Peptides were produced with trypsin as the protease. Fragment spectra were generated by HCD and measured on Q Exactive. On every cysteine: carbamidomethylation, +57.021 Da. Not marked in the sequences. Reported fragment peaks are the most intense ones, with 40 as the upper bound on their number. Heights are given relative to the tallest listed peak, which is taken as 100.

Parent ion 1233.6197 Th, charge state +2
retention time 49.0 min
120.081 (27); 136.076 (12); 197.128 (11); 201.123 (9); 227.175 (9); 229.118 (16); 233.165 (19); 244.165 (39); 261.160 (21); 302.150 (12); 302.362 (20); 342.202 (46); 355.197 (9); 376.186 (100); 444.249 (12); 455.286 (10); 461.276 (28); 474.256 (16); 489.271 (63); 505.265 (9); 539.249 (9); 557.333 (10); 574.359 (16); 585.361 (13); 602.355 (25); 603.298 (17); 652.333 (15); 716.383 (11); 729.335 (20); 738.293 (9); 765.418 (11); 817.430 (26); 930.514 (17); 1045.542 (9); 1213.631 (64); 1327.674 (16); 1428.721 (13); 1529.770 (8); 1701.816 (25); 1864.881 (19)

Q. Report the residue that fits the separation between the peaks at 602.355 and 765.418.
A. The difference is 163.063, which corresponds to tyrosine (Y), residue mass 163.063.

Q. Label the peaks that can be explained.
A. 244.165: y2, 474.256: y4, 603.298: y5, 716.383: y6, 817.430: y7, 930.514: y8, 1045.542: y9, 1213.631: y11, 1327.674: y12, 1428.721: y13, 1529.770: y14, 1701.816: y16, 1864.881: y17, 261.160: b2, 376.186: b3, 489.271: b4, 602.355: b5, 765.418: b6, 355.197: y3-H2O, 233.165: a2, 461.276: a4, 574.359: a5, 201.123: internal-LD-CO, 227.175: internal-LL, 229.118: internal-LD, 342.202: internal-LDL, 455.286: internal-LDLL, 505.265: internal-DLLY, 120.081: Imm-F, 136.076: Imm-Y

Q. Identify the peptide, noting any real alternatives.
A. FLDLLYGDTTNPADITLETEPK
P(correct): 99%

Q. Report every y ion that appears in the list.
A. y2, y4, y5, y6, y7, y8, y9, y11, y12, y13, y14, y16 and y17.

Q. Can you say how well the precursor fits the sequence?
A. Calculated m/z: 1233.6180; error: +1.4 ppm.

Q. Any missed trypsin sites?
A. Zero missed sites.

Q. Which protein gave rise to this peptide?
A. Dot/Icm T4SS effector Lem21 (lem21, A0AAN5PZX5), residues 449 to 470.